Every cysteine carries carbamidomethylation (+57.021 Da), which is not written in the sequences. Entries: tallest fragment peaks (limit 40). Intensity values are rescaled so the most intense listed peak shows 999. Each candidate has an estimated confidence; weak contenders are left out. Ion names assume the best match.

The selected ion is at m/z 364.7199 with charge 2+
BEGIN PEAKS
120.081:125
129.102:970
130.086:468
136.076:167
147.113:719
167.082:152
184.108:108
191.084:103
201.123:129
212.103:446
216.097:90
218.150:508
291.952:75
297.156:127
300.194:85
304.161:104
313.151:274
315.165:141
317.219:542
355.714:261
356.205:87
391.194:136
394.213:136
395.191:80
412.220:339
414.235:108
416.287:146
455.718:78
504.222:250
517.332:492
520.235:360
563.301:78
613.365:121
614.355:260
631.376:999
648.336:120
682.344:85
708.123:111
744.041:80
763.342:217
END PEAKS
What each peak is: 147.11 = y1 +K, 218.15 = y2 +A, 317.22 = y3 +V, 416.29 = y4 +V, 517.33 = y5 +T, 631.38 = y6 +N, 212.10 = b2 +PN, 313.15 = b3 +T, 412.22 = b4 +V, 129.10 = y1-H2O, 130.09 = y1-NH3, 201.12 = y2-NH3, 300.19 = y3-NH3, 613.37 = y6-H2O, 614.36 = y6-NH3, 394.21 = b4-H2O, 395.19 = b4-NH3, 184.11 = a2, 355.71 = precursor-H2O(2+), 356.21 = precursor-NH3(2+), 216.10 = internal NT, 297.16 = internal NTV-H2O, 315.17 = internal NTV, 414.24 = internal NTVV
Sequence: PNTVVAK - 0.99
Modified residues: none; Explained intensity: 77%; Bonds covered: 6 of 6; From protein: Protein Hook homolog 1 (HOOK1, Q9UJC3); Order taken from the database: none

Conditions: The material is from Homo sapiens. For these spectra the fragmentation method was HCD.